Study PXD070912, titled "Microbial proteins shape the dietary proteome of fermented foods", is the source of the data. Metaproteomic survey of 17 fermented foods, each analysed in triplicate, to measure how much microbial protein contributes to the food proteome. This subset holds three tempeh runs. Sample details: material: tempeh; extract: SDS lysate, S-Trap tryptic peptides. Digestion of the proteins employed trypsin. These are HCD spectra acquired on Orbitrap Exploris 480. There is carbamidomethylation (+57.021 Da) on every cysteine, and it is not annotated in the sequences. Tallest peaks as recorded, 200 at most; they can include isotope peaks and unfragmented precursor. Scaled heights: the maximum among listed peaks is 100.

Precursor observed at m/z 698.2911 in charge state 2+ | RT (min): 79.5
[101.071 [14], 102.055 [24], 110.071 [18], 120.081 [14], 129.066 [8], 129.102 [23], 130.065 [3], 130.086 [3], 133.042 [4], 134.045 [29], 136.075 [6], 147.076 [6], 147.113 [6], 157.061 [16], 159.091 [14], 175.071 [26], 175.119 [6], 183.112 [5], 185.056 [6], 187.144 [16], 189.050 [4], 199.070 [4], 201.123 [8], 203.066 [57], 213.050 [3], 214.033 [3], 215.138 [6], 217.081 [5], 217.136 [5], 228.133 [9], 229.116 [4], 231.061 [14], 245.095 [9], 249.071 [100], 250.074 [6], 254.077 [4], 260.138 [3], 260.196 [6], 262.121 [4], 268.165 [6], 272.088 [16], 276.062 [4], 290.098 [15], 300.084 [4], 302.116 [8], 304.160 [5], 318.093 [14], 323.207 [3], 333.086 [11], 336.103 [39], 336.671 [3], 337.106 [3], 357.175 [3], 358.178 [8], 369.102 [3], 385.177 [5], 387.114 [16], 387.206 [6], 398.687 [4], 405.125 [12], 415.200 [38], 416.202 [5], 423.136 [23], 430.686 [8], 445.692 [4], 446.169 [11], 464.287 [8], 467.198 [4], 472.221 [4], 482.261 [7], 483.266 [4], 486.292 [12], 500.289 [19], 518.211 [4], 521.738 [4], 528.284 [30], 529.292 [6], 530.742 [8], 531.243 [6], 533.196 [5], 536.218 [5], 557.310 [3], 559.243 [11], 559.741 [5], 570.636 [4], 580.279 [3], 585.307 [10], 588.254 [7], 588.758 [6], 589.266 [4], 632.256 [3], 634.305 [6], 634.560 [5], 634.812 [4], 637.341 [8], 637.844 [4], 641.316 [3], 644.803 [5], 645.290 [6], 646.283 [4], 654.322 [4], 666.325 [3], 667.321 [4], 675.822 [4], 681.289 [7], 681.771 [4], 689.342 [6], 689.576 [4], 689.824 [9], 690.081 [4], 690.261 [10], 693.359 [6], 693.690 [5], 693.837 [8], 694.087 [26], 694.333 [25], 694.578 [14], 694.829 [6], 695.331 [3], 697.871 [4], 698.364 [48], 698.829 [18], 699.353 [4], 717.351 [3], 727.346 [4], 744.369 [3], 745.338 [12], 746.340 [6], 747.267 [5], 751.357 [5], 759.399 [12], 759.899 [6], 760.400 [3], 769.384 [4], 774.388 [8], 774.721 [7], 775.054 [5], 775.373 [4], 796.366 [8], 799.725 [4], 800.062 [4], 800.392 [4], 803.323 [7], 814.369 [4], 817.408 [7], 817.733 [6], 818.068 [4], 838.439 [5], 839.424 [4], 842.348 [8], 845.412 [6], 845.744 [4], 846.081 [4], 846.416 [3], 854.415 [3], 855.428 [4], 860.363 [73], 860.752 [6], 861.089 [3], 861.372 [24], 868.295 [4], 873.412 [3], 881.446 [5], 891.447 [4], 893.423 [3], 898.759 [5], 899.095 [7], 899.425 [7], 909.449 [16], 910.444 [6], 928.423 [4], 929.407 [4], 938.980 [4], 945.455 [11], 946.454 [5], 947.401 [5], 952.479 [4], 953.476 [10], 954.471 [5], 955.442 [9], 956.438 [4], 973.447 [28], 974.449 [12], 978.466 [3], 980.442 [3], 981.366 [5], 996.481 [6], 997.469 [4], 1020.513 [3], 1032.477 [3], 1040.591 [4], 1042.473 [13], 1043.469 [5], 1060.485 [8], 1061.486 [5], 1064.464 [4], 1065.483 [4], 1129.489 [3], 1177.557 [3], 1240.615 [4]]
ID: LGPM[Oxidation]IGCDLSSDD, high
PTMs: oxidation on M4; Molecular formula: C55H90N14O24S2; Theoretical neutral mass: 1394.5694 Da; Bond coverage: 10 of 12; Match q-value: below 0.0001; Measured neutral mass: 1394.568 Da; Order taken from the database: L1-P3
Fragment assignments: 133.042: imm C(cam) | 134.045: y1 | 231.061: y2-H2O | 249.071: y2 | 250.074: y2 M+1 | 268.165: b3 | 272.088: internal-SSD-H2O | 290.098: internal-SSD | 302.116: internal-GPM[Oxidation] | 318.093: y3-H2O | 333.086: internal-GCD | 336.103: y3 | 337.106: y3 M+1 | 358.178: internal-PM[Oxidation]I | 387.206: a4 | 405.125: y4-H2O | 415.200: b4 | 416.202: b4 M+1 | 423.136: y4 | 446.169: internal-IGCD | 464.287: b5-CH4SO | 500.289: a5 | 518.211: y5-H2O | 528.284: b5 | 529.292: b5 M+1 | 536.218: y5 | 557.310: a6 | 585.307: b6 | 690.261: internal-PM[Oxidation]IGCD | 745.338: b7 | 746.340: b7 M+1 | 796.366: b8-CH4SO | 842.348: b8-H2O | 860.363: b8 | 861.372: b8 M+1 | 868.295: y8 | 909.449: b9-CH4SO | 910.444: b9-CH4SO M+1 | 945.455: a9 | 946.454: a9 M+1 | 955.442: b9-H2O | 956.438: b9-H2O M+1 | 973.447: b9 | 974.449: b9 M+1 | 996.481: b10-CH4SO | 1032.477: a10 | 1042.473: b10-H2O | 1043.469: b10-H2O M+1 | 1060.485: b10 | 1061.486: b10 M+1